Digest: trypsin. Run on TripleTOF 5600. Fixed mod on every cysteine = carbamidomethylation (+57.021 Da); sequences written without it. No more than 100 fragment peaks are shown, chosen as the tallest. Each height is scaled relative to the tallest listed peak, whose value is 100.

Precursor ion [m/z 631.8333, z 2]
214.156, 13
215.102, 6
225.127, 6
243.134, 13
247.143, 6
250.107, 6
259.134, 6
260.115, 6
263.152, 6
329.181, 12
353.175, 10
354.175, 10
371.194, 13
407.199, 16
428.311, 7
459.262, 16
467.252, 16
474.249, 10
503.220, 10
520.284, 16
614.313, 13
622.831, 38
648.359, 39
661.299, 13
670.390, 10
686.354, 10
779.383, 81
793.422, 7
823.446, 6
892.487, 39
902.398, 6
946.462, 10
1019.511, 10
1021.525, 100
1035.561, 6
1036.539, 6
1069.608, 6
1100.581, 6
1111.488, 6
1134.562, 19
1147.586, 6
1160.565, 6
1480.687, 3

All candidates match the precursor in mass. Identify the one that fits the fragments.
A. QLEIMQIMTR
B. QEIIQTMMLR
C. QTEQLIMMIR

A, i.e. QLEIMQIMTR.

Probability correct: 99%
What each peak is:
ion	m/z
a2	214.156
b2-NH3	225.127
internal-LE	243.134
b3-H2O	353.175
b3-NH3	354.175
b3	371.194
b4-NH3	467.252
y4	520.284
parent-H2O²⁺	622.831
y5	648.359
y6	779.383
y7	892.487
y8	1021.525